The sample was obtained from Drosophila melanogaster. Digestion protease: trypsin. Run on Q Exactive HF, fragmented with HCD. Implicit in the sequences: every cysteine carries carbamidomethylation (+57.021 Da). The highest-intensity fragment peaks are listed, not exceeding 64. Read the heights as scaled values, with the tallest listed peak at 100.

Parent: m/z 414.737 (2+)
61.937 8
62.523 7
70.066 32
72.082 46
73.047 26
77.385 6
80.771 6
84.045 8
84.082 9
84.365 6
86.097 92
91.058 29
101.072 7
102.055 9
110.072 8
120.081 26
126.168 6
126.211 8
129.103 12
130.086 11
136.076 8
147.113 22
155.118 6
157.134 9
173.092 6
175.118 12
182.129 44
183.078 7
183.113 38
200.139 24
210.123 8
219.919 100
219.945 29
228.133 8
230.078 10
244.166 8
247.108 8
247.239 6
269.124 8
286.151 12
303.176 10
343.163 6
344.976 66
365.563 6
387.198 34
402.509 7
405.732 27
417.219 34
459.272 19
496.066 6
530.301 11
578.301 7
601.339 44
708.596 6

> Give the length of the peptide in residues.
A total of 7 residues.

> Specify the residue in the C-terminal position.
Arginine (R)

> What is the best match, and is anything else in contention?
1) QVALNQR | 99%

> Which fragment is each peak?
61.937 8 n/a
62.523 7 n/a
70.066 32 n/a
72.082 46 imm. V
73.047 26 n/a
77.385 6 n/a
80.771 6 n/a
84.045 8 imm. Q-NH3
84.082 9 n/a
84.365 6 n/a
86.097 92 imm. L/I
91.058 29 n/a
101.072 7 a1
102.055 9 n/a
110.072 8 n/a
120.081 26 n/a
126.168 6 n/a
126.211 8 n/a
129.103 12 n/a
130.086 11 n/a
136.076 8 n/a
147.113 22 n/a
155.118 6 n/a
157.134 9 n/a
173.092 6 n/a
175.118 12 y1
182.129 44 n/a
183.078 7 n/a
183.113 38 n/a
200.139 24 a2
210.123 8 b2-H2O
219.919 100 n/a
219.945 29 n/a
228.133 8 b2
230.078 10 n/a
244.166 8 n/a
247.108 8 n/a
247.239 6 n/a
269.124 8 n/a
286.151 12 y2-NH3
303.176 10 y2
343.163 6 n/a
344.976 66 n/a
365.563 6 n/a
387.198 34 n/a
402.509 7 n/a
405.732 27 p-H2O 2+
417.219 34 y3
459.272 19 n/a
496.066 6 n/a
530.301 11 y4
578.301 7 n/a
601.339 44 y5
708.596 6 n/a

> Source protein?
Ciz1 zinc finger protein, isoform A (Ciz1, Q9VT61), residues 504 to 510.